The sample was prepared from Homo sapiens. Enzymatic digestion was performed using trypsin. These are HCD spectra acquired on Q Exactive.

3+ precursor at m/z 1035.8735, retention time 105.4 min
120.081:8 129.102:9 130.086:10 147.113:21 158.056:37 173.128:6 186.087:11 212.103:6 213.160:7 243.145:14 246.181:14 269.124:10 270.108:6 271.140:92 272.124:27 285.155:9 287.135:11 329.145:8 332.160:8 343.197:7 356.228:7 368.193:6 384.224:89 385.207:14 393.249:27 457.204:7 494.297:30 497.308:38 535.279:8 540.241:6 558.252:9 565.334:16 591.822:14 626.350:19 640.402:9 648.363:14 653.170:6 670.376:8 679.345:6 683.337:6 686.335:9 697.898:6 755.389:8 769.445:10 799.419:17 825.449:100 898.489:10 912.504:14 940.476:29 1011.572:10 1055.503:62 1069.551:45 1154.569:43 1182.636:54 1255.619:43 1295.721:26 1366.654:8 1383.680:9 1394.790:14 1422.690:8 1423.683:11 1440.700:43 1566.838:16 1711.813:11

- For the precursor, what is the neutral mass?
  3104.599 Da, calculated as (m/z − 1.00728) × 3.

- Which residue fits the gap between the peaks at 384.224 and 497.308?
  The difference is 113.084, which corresponds to leucine or isoleucine (L/I), residue mass 113.084.

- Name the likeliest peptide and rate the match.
  (carb)-NIILEEGKEILVGDVGQTVDDPYATFVK
How sure: 0.90
Other candidates: none close

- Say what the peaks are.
  - y7, 825.449
- b2, 271.140
- b3, 384.224
- y9, 1055.503
- b10, 1182.636
- b9, 1069.551
- y10, 1154.569
- y11, 1255.619
- y13, 1440.700
- b4, 497.308
- b1, 158.056
- y4, 494.297
- y8, 940.476
- internal-VGD, 272.124
- y3, 393.249
- b11, 1295.721
- y1, 147.113
- b5, 626.350
- y5, 565.334
- b14, 1566.838
- b12, 1394.790
- b11^2+, 648.363
- y2, 246.181
- a2, 243.145
- internal-LVGD, 385.207
- b10^2+, 591.822
- y13-17, 1423.683
- internal-GQT, 287.135
- internal-GQ, 186.087
- y16, 1711.813
- y1-17, 130.086
- internal-GQT-18, 269.124
- internal-VGQ, 285.155
- y1-18, 129.102
- y12, 1383.680
- y13-18, 1422.690
- imm F, 120.081
- y12-17, 1366.654
- internal-GDVG, 329.145
- b9^2+, 535.279
- internal-PYA, 332.160
- b6, 755.389
- internal-LV, 213.160
- a3, 356.228
- y12-18^2+, 683.337
- internal-PYATFV, 679.345
- b12^2+, 697.898

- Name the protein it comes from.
  Cofilin-1 (CFL1, P23528), residues 46 to 73.

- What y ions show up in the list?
  y1, y2, y3, y4, y5, y7, y8, y9, y10, y11, y12, y13 and y16.